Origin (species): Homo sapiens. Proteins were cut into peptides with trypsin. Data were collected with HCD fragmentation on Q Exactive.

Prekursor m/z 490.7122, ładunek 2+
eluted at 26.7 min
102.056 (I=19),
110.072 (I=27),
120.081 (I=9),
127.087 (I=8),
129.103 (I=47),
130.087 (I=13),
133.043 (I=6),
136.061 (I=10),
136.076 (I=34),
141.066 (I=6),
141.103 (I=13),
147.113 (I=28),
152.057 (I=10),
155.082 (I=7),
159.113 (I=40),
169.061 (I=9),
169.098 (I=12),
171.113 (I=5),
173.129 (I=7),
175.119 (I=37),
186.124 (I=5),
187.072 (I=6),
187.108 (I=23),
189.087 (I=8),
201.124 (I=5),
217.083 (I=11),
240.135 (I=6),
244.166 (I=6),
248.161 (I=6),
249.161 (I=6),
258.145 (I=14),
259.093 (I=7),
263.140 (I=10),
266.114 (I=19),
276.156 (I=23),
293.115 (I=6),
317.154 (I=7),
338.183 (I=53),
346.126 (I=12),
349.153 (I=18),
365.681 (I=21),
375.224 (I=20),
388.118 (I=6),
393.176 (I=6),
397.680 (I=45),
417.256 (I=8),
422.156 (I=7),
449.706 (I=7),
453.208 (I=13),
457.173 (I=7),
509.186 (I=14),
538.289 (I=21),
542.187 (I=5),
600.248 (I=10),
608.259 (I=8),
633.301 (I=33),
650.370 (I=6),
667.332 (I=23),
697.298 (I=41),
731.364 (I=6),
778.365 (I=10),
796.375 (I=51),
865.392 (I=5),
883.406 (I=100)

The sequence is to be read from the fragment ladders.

The 2+ precursor ion, m/z 490.7122, has neutral mass 979.410 Da.

From a start of water plus a proton (19.018), the y ions read from the C-terminal end:
y1 175.119: +156.101 = R
y2 338.183: +163.064 = Y
y3 453.208: +115.025 = D
y4 600.248: +147.040 = M(+15.99)
y5 697.298: +97.050 = P
From: last y ion; to: whole peptide (MH+); difference: 283.12 = perhaps P + W (order unknown)

What the steps support is [283.12 Da]PM[+15.9949]DYR; they leave the rest open.

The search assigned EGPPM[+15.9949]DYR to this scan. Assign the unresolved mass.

283.12 Da is EGP, whose residues add up to 283.117.
Calculated mass 979.407 Da; observed 979.410 Da.

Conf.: confident, 99%
Assigned peaks: [(338.18, "y2"), (397.68, "y6(2+)"), (697.30, "y5"), (175.12, "y1"), (136.08, "immonium Y"), (633.30, "y5-CH4SO"), (365.68, "y6-CH4SO(2+)"), (102.06, "a1"), (266.11, "b3-H2O"), (349.15, "y5(2+)"), (453.21, "y3"), (600.25, "y4"), (169.06, "b2-H2O"), (317.15, "y5-CH4SO(2+)"), (457.17, "PPM[+15.9949]D internal"), (187.07, "b2")]